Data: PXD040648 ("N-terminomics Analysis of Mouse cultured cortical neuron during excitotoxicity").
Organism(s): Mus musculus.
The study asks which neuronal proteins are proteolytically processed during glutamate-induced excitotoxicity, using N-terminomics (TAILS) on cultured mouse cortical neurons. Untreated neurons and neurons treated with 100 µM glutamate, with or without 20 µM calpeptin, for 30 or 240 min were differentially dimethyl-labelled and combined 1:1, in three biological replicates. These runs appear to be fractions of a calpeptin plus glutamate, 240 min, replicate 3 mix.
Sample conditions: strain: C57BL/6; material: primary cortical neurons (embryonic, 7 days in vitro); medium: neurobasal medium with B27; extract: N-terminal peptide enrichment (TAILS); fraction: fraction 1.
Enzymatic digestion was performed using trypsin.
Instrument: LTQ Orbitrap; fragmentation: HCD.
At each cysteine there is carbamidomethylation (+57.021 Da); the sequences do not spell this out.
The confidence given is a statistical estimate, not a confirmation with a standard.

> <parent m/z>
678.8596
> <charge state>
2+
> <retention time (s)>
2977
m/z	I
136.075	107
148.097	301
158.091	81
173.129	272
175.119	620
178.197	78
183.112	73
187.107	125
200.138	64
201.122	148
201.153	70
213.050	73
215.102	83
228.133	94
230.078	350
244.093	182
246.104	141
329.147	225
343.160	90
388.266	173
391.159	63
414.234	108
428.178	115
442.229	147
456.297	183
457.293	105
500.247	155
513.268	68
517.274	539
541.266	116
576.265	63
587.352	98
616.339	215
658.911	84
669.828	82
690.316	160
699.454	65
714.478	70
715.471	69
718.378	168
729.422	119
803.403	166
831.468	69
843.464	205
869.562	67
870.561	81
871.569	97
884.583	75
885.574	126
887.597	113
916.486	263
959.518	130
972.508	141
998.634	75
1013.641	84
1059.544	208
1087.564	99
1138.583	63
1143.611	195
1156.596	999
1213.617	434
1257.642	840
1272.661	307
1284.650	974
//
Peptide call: [+28.0313]-ATPSENLVPSSAR, probability 90%
PTMs: dimethylation on the N-terminus
Molecular formula: C57H97N17O21
Calculated mass: 1355.7045 Da
Explained intensity: 41%
Protein's organism: Mus musculus
Measured neutral mass: 1355.705 Da
Annotated peaks: 158.09 y1-17, 173.13 a2, 175.12 y1, 183.11 b2-18, 201.12 b2, 343.16 internal-PSSA, 428.18 internal-PSEN, 500.25 y5-17, 517.27 y5, 616.34 y6, 729.42 y7, 843.46 y8, 972.51 y9, 1059.54 y10, 1138.58 y11-18, 1156.60 y11, 1257.64 y12